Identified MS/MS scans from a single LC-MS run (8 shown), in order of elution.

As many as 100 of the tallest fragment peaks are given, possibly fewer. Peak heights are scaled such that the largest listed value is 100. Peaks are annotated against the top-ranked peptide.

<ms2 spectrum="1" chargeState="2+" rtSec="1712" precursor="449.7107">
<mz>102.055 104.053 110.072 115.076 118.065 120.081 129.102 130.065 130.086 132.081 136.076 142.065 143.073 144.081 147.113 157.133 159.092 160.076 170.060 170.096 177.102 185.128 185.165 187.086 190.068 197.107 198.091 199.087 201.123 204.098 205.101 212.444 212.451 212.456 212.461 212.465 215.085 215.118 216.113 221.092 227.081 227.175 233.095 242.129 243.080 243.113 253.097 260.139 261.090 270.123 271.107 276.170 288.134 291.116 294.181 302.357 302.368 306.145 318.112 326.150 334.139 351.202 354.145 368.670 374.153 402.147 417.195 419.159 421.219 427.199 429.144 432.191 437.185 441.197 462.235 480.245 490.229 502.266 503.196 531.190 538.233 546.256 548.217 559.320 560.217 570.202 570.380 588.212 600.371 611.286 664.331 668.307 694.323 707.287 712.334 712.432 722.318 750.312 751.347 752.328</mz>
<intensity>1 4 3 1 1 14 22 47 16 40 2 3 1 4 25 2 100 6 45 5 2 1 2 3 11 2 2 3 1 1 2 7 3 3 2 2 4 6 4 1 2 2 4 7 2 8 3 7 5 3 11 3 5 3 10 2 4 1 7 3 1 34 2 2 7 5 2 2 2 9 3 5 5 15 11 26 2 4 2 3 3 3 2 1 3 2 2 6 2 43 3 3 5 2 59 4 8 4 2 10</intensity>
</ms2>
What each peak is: 147.113 y1, 294.181 y2, 351.202 y3, 480.245 y4, 611.286 y5, 306.145 y5²⁺, 712.334 y6, 288.134 b2, 548.217 b4, 129.102 y1-H2O, 130.086 y1-NH3, 276.170 y2-H2O, 462.235 y4-H2O, 694.323 y6-H2O, 270.123 b2-H2O, 260.139 a2, 441.197 prec-NH3²⁺, 205.101 int(TM-CO), 215.085 int(TM-H2O), 233.095 int(TM), 243.080 int(ME-H2O), 261.090 int(ME), 318.112 int(MEG), 334.139 int(EGF), 419.159 int(TMEG), 102.055 imm E, 104.053 imm M, 120.081 imm F, 159.092 imm W
Potential peptides:
1) WTMEGFK (99%)
Modifications: none
Theoretical neutral mass: 897.4055 Da

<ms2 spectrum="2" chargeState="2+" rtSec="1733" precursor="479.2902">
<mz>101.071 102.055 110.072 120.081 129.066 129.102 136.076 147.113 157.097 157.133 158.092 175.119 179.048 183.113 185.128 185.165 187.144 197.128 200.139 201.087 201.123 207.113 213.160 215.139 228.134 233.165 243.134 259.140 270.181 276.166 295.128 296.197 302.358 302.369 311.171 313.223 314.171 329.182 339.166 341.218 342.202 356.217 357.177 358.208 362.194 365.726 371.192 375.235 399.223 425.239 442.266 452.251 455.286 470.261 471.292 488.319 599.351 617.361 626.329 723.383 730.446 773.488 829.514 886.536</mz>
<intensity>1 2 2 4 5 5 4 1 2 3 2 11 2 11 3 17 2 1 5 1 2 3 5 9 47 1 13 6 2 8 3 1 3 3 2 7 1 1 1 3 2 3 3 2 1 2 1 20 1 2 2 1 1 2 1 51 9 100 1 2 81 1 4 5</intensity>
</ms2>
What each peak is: 175.119 y1, 276.166 y2, 375.235 y3, 488.319 y4, 617.361 y5, 730.446 y6, 365.726 y6²⁺, 829.514 y7, 886.536 y8, 129.066 b2, 228.134 b3, 341.218 b4, 470.261 b5, 158.092 y1-NH3, 259.140 y2-NH3, 358.208 y3-NH3, 471.292 y4-NH3, 599.351 y5-H2O, 452.251 b5-H2O, 101.071 a2, 200.139 a3, 313.223 a4, 442.266 a5, 129.102 int(GV-CO), 157.097 int(GV), 183.113 int(VT-H2O), 185.165 int(VI-CO), 201.123 int(VT), 213.160 int(VI), 215.139 int(IE-CO), 243.134 int(IE), 270.181 int(GVI), 342.202 int(VIE), 356.217 int(IEL), 399.223 int(GVIE), 455.286 int(VIEL), 102.055 imm E
Potential peptides:
1) AGVIELVTR (99%)
Modifications: none
Theoretical neutral mass: 956.5655 Da

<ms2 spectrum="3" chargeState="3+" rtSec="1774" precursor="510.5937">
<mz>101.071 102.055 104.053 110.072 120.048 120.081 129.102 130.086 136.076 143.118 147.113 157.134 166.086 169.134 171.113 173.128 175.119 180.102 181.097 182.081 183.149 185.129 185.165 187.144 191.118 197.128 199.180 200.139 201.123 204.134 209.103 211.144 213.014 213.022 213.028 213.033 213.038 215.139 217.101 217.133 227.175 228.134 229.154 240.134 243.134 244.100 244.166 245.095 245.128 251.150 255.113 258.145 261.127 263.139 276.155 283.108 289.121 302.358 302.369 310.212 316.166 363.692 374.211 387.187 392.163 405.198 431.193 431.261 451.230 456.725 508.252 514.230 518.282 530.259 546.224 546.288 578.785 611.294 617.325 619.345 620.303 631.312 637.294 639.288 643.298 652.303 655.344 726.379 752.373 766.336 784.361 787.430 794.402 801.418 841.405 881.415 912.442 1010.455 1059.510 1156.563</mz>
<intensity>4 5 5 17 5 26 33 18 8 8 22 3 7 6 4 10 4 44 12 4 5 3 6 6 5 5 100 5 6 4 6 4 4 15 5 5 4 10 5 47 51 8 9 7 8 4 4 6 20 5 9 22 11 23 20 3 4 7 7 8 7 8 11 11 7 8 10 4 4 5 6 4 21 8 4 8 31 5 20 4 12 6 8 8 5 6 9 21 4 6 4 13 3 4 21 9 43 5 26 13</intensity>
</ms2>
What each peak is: 147.113 y1, 276.155 y2, 405.198 y3, 518.282 y4, 655.344 y5, 726.379 y6, 363.692 y6²⁺, 841.405 y7, 912.442 y8, 456.725 y8²⁺, 1059.510 y9, 530.259 y9²⁺, 1156.563 y10, 578.785 y10²⁺, 652.303 y11²⁺, 227.175 b2, 374.211 b3, 129.102 y1-H2O, 130.086 y1-NH3, 258.145 y2-H2O, 387.187 y3-H2O, 620.303 y11-CH4SO²⁺, 643.298 y11-H2O²⁺, 310.212 b3-CH4SO, 199.180 a2, 209.103 int(AH), 215.139 int(LE-CO), 217.101 int(M(+15.99)P-CO), 217.133 int(PF-CO), 243.134 int(LE), 245.095 int(M(+15.99)P), 245.128 int(PF), 251.150 int(HL), 261.127 int(LM(+15.99)), 316.166 int(PFA), 392.163 int(M(+15.99)PF), 431.193 int(PFAD), 451.230 int(AHLE), 639.288 int(PFADAH), 102.055 imm E, 104.053 imm M, 110.072 imm H, 120.081 imm F
Potential peptides:
1) LLM(+15.99)PFADAHLEEK (99%)
Modifications: oxidation on M3
Theoretical neutral mass: 1528.7596 Da

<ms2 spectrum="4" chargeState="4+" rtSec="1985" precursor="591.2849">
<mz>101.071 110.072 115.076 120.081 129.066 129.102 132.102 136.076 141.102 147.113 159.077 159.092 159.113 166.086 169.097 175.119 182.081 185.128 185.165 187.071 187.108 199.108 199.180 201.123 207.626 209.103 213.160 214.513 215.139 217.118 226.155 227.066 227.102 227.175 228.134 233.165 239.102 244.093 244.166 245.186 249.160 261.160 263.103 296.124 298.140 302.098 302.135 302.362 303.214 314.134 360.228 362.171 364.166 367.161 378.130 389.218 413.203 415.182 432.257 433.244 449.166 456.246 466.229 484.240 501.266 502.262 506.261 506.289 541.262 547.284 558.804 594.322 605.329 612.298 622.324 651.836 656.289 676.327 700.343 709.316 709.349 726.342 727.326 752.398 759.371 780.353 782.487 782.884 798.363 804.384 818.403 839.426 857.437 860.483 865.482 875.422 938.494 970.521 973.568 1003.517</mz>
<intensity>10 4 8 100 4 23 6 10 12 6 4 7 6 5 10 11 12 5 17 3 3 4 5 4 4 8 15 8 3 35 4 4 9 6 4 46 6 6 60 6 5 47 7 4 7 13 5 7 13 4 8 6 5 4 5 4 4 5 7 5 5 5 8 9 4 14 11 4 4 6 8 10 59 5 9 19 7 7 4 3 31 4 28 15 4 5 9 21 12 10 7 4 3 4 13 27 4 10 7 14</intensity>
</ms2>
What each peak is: 175.119 y1, 303.214 y2, 432.257 y3, 547.284 y4, 676.327 y5, 804.384 y6, 875.422 y7, 1003.517 y8, 502.262 y8²⁺, 558.804 y9²⁺, 594.322 y10²⁺, 651.836 y11²⁺, 709.349 y12²⁺, 782.884 y13²⁺, 818.403 y14²⁺, 169.097 b2, 298.140 b3, 484.240 b5, 612.298 b6, 727.326 b7, 798.363 b8, 207.626 y3-H2O²⁺, 700.343 y12-H2O²⁺, 367.161 b4-H2O, 466.229 b5-H2O, 709.316 b7-H2O, 780.353 b8-H2O, 141.102 a2, 456.246 a5, 296.124 int(PES-H2O), 302.098 int(DDA), 314.134 int(PES), 378.130 int(FDD), 413.203 int(PESV), 415.182 int(DDAI), 449.166 int(DAFD), 541.262 int(PESVQ), 656.289 int(PESVQD), 101.071 imm Q, 120.081 imm F
Potential peptides:
1) APESVQDAFDDAIKAQEDEKR (99%)
Modifications: none
Theoretical neutral mass: 2361.1084 Da

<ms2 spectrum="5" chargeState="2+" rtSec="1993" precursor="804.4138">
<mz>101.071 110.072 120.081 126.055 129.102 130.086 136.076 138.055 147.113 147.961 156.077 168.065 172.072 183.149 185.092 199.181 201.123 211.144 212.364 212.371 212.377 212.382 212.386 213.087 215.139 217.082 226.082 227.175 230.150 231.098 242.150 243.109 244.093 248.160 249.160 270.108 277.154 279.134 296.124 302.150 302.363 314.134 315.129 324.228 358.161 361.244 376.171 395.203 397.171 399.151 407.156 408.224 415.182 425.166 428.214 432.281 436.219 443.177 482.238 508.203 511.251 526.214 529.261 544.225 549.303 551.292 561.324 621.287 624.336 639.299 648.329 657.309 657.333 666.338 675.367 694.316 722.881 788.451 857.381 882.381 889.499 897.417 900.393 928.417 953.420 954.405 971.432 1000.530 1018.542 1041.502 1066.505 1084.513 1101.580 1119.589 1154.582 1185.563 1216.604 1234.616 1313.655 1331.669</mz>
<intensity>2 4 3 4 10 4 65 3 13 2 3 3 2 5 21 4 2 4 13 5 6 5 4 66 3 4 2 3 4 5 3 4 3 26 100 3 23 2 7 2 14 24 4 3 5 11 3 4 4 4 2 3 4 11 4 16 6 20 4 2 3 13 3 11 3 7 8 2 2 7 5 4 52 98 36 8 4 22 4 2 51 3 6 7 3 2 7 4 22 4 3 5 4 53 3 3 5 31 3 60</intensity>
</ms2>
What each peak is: 147.113 y1, 248.160 y2, 361.244 y3, 432.281 y4, 561.324 y5, 675.367 y6, 788.451 y7, 889.499 y8, 1018.542 y9, 1119.589 y10, 1234.616 y11, 1331.669 y12, 666.338 y12²⁺, 722.881 y13²⁺, 277.154 b2, 129.102 y1-H2O, 130.086 y1-NH3, 230.150 y2-H2O, 1000.530 y9-H2O, 1101.580 y10-H2O, 551.292 y10-H2O²⁺, 1216.604 y11-H2O, 1313.655 y12-H2O, 657.333 y12-H2O²⁺, 249.160 a2, 183.149 int(LP-CO), 185.092 int(PD-CO), 211.144 int(LP), 213.087 int(PD), 215.139 int(TI), 217.082 int(DT), 226.082 int(NE-H2O), 231.098 int(TE), 244.093 int(NE), 296.124 int(PDT-H2O), 314.134 int(PDT), 315.129 int(NEA), 428.214 int(INEA), 443.177 int(PDTE), 544.225 int(PDTET), 657.309 int(PDTETI), 136.076 imm Y
Potential peptides:
1) YLPDTETINEALTK (99%)
Modifications: none
Theoretical neutral mass: 1606.8090 Da

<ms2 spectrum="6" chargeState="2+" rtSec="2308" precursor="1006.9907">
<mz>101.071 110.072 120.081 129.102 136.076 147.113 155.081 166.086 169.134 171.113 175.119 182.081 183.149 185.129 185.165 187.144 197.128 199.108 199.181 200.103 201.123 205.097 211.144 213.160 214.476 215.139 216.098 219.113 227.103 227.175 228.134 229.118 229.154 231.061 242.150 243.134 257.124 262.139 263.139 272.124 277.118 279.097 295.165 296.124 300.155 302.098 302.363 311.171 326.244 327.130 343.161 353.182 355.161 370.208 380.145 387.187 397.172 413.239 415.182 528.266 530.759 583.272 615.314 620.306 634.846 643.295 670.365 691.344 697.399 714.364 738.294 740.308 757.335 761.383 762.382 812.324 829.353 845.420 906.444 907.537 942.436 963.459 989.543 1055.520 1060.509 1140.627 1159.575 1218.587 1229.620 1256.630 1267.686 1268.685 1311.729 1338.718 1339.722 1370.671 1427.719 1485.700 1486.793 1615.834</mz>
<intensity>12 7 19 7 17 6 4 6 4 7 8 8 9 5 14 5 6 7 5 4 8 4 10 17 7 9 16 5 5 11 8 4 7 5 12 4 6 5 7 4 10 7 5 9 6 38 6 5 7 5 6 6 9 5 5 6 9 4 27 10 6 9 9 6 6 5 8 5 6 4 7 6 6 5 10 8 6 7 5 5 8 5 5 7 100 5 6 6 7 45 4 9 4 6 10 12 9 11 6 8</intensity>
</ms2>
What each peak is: 175.119 y1, 963.459 y9, 1060.509 y10, 530.759 y10²⁺, 1159.575 y11, 1256.630 y12, 1370.671 y13, 1485.700 y14, 231.061 b2, 302.098 b3, 415.182 b4, 528.266 b5, 643.295 b6, 757.335 b7, 620.306 y12-NH3²⁺, 397.172 b4-H2O, 740.308 b7-NH3, 387.187 a4, 242.150 int(AGI), 300.155 int(DAL), 311.171 int(NPV), 327.130 int(DNP), 343.161 int(LDN), 413.239 int(DALL)
Potential peptides:
1) DDALLDNPVPGEEMTAGIR (90%)
Modifications: none
Theoretical neutral mass: 2011.9521 Da

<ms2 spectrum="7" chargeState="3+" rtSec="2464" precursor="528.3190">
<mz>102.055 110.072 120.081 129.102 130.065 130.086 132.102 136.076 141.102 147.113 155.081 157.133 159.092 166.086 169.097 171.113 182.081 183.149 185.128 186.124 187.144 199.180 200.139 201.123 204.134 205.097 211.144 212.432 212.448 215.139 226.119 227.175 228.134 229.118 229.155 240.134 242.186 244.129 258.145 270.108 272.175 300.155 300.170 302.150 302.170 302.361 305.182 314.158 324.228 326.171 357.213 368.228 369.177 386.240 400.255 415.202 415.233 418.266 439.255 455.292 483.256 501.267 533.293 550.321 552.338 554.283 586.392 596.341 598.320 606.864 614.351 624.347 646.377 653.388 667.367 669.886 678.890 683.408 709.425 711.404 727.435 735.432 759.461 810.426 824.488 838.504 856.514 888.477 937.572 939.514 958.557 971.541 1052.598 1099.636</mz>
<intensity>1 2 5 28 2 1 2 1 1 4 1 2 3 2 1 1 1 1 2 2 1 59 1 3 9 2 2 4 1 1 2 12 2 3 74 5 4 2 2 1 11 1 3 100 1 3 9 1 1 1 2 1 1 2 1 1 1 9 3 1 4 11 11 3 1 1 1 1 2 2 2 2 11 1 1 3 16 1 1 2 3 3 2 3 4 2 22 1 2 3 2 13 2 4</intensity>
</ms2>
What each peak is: 147.113 y1, 204.134 y2, 305.182 y3, 418.266 y4, 533.293 y5, 646.377 y6, 759.461 y7, 856.514 y8, 971.541 y9, 1099.636 y10, 550.321 y10²⁺, 606.864 y11²⁺, 678.890 y13²⁺, 735.432 y14²⁺, 227.175 b2, 727.435 b7, 824.488 b8, 937.572 b9, 129.102 y1-H2O, 130.086 y1-NH3, 186.124 y2-H2O, 400.255 y4-H2O, 201.123 y4-NH3²⁺, 258.145 y5-H2O²⁺, 838.504 y8-H2O, 669.886 y13-H2O²⁺, 709.425 b7-H2O, 199.180 a2, 324.228 int(PLL), 326.171 int(DPL), 357.213 int(LKD), 386.240 int(GSLK), 439.255 int(DPLL), 552.338 int(PLLDL), 653.388 int(PLLDLT)
Potential peptides:
1) LIGSLKDPLLDLTGK (99%)
Modifications: none
Theoretical neutral mass: 1581.9342 Da

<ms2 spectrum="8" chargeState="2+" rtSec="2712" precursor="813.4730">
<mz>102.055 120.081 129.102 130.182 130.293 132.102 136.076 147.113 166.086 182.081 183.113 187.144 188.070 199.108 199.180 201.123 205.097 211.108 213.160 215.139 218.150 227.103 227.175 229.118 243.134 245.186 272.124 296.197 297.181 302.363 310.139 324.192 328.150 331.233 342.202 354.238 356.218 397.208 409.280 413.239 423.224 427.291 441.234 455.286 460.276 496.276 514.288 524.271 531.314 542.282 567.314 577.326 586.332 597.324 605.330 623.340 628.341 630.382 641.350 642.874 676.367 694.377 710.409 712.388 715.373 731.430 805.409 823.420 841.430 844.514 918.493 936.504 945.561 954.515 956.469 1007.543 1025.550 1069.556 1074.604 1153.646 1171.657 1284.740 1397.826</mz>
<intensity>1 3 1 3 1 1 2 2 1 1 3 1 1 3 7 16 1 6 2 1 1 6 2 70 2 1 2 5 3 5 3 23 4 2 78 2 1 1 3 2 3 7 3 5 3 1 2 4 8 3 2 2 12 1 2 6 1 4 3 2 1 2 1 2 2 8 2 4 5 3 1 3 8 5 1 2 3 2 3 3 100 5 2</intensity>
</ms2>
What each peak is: 147.113 y1, 218.150 y2, 331.233 y3, 460.276 y4, 531.314 y5, 630.382 y6, 731.430 y7, 844.514 y8, 945.561 y9, 1074.604 y10, 1171.657 y11, 586.332 y11²⁺, 1284.740 y12, 642.874 y12²⁺, 1397.826 y13, 229.118 b2, 342.202 b3, 455.286 b4, 129.102 y1-H2O, 514.288 y5-NH3, 1153.646 y11-H2O, 577.326 y11-H2O²⁺, 211.108 b2-H2O, 324.192 b3-H2O, 102.055 a1, 201.123 a2, 427.291 a4, 187.144 int(TI-CO), 199.108 int(PE-CO), 199.180 int(LI-CO), 213.160 int(VL), 215.139 int(TI), 227.103 int(PE), 227.175 int(LI), 243.134 int(EL), 310.139 int(PET-H2O), 328.150 int(PET), 413.239 int(VAEL), 441.234 int(IPET), 542.282 int(PETIT), 641.350 int(PETITV)
Potential peptides:
1) EVLIPETITVAELAK (99%)
Modifications: none
Theoretical neutral mass: 1624.9287 Da

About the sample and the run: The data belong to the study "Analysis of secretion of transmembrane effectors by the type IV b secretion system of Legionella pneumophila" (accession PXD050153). Source organism: Legionella pneumophila. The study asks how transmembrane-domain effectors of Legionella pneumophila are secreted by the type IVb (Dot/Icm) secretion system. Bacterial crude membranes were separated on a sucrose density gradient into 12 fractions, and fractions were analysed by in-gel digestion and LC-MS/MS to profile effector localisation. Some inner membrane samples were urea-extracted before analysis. The protein sample was treated with trypsin for digestion. Fragmentation: HCD; instrument: Q Exactive.